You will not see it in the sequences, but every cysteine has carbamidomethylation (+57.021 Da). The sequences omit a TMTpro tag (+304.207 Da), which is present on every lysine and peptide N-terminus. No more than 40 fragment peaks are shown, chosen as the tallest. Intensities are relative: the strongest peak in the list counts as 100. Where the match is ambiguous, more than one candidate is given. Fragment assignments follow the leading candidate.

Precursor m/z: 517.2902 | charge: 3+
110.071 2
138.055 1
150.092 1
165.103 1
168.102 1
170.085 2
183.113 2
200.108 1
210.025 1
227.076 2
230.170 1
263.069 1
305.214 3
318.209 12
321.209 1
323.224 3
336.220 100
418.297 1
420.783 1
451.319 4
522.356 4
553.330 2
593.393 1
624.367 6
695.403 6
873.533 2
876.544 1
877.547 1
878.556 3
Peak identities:
tag ion	305.21
y1	451.32
y2	522.36
b2	553.33
y3	593.39
b3	624.37
b4	695.40
Peptide candidates:
1. FTAAM(+15.99)DAAK - 90%
Modified residues: oxidation on M5
Formula: C56[13C]14H114N12[15N]4O20S
Theoretical neutral mass: 1548.8467 Da
Bonds covered: 6 of 8
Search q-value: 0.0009

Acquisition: The enzyme used for digestion was trypsin. The measurements were made on Orbitrap Exploris 480. Fragment peaks have been charge-reduced to 1+ wherever their charge could be determined.